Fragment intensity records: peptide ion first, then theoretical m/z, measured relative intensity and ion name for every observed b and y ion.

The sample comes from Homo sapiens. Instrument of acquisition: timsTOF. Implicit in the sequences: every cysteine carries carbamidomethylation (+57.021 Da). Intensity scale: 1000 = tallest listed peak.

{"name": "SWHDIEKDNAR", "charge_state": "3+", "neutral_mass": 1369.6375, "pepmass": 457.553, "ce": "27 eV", "peak_list": {"274.119": [206, "b2"],"302.164": [103, "y5++"],"360.199": [394, "y3"],"366.685": [268, "y6++"],"411.178": [423, "b3"],"423.227": [237, "y7++"],"448.717": [167, "b7++"],"475.226": [575, "y4"],"480.741": [699, "y8++"],"506.230": [231, "b8++"],"526.204": [256, "b4"],"549.270": [1000, "y9++"],"563.252": [190, "b9++"],"603.321": [388, "y5"],"639.289": [167, "b5"],"642.310": [163, "y10++"],"732.363": [264, "y6"],"768.331": [124, "b6"],"845.448": [140, "y7"],"960.474": [235, "y8"],"1011.453": [85, "b8"]}}

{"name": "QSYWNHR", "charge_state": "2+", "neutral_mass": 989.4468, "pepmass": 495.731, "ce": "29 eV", "peak_list": {"312.178": [635, "y2"],"379.161": [317, "b3"],"426.221": [920, "y3"],"612.300": [976, "y4"],"775.363": [1000, "y5"],"862.395": [508, "y6"]}}

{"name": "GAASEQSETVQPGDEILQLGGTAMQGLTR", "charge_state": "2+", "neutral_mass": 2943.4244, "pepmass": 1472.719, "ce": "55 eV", "peak_list": {"776.408": [615, "y7"],"960.427": [508, "b10"],"991.499": [662, "y10"],"1088.485": [785, "b11"],"1232.642": [1000, "y12"]}}

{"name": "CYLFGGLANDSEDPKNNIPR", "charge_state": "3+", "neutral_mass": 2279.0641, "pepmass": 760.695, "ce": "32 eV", "peak_list": {"272.172": [130, "y2"],"324.101": [329, "b2"],"385.256": [188, "y3"],"419.748": [267, "y7++"],"437.185": [793, "b3"],"584.254": [221, "b4"],"585.299": [281, "y10++"],"613.342": [183, "y5"],"641.275": [180, "b5"],"642.813": [236, "y11++"],"698.297": [190, "b6"],"699.834": [322, "y12++"],"735.353": [286, "y13++"],"741.437": [125, "y6"],"791.895": [245, "y14++"],"811.381": [99, "b7"],"820.405": [226, "y15++"],"838.489": [274, "y7"],"848.916": [1000, "y16++"],"882.418": [149, "b8"],"922.450": [401, "y17++"],"948.415": [163, "b17++"],"953.516": [161, "y8"],"978.992": [560, "y18++"],"1060.524": [159, "y19++"],"1169.591": [123, "y10"],"1198.520": [118, "b11"],"1284.618": [75, "y11"],"1398.661": [103, "y12"],"1442.589": [161, "b13"]}}

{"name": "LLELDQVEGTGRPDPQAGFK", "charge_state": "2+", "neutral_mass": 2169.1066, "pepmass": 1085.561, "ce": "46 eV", "peak_list": {"647.351": [1000, "y6"],"712.388": [269, "b6"],"811.456": [577, "b7"],"859.431": [223, "y8"],"1230.623": [531, "y12"],"1359.665": [431, "y13"],"1523.770": [354, "b14"]}}

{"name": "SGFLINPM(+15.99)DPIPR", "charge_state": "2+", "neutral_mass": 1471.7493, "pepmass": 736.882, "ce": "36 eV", "peak_list": {"272.172": [585, "y2"],"292.129": [381, "b3"],"385.256": [435, "y3"],"405.213": [1000, "b4"],"482.309": [381, "y4"],"518.297": [551, "b5"],"597.336": [585, "y5"],"632.340": [265, "b6"],"729.393": [313, "b7"],"744.371": [286, "y6"],"841.424": [925, "y7"],"876.428": [408, "b8"],"955.467": [714, "y8"],"991.455": [340, "b9"],"1068.551": [313, "y9"],"1298.645": [381, "b12"]}}

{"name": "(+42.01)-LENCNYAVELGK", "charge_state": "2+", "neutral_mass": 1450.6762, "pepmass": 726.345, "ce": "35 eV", "peak_list": {"204.134": [500, "y2"],"285.145": [1000, "b2"],"317.218": [564, "y3"],"399.187": [338, "b3"],"446.261": [623, "y4"],"545.329": [368, "y5"],"559.218": [387, "b4"],"616.366": [412, "y6"],"673.261": [588, "b5"],"779.430": [583, "y7"],"836.324": [676, "b6"],"893.473": [417, "y8"],"907.361": [338, "b7"],"1053.503": [191, "y9"],"1135.472": [230, "b9"],"1167.546": [353, "y10"],"1296.589": [137, "y11"]}}